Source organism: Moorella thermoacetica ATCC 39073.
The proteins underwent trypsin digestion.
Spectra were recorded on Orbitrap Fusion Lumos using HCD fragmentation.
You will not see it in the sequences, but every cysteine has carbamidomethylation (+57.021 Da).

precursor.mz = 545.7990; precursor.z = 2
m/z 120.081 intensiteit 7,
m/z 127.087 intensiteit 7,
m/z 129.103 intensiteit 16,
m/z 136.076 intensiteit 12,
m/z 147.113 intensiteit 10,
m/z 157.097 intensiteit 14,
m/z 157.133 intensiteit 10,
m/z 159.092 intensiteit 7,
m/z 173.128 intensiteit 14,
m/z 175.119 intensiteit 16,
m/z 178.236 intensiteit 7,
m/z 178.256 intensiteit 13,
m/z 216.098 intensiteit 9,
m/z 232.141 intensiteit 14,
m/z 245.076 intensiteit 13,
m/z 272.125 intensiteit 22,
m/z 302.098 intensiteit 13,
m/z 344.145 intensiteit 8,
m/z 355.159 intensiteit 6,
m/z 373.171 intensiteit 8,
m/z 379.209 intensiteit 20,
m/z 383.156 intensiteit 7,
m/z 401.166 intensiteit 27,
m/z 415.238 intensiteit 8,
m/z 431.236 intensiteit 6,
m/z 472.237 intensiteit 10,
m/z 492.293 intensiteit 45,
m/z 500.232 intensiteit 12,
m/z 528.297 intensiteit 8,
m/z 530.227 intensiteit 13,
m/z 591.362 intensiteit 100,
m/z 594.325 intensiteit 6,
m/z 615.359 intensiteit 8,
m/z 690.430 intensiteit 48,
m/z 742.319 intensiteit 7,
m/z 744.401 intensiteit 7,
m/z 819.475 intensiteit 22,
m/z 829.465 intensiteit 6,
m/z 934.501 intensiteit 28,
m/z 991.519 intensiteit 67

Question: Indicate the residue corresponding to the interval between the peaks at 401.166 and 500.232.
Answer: The difference is 99.066, which corresponds to valine (V), residue mass 99.068.

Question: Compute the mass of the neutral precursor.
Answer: A neutral mass of 1089.583 Da follows from (m/z − 1.00728) × 2.

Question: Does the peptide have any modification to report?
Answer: No, none.

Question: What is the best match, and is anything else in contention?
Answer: VGDEVVLFGR
Probability: 0.99
Other possibilities: none

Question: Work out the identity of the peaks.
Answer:
- 120.081: immonium F
- 129.103: a(2)+
- 157.097: b(2)+
- 175.119: y(1)+
- 232.141: y(2)+
- 245.076: internal DE
- 272.125: b(3)+
- 302.098: internal GDE
- 344.145: internal DEV
- 373.171: a(4)+
- 379.209: y(3)+
- 383.156: b(4)-H2O+
- 401.166: b(4)+
- 492.293: y(4)+
- 500.232: b(5)+
- 591.362: y(5)+
- 690.430: y(6)+
- 819.475: y(7)+
- 934.501: y(8)+
- 991.519: y(9)+
Further peaks fit a co-eluting peptide: HLTLEVAEEAIQQR (3+, m/z 546.29): y(3)+ 431.236, b(5)+ 594.325, y(5)+ 615.359, y(6)+ 744.401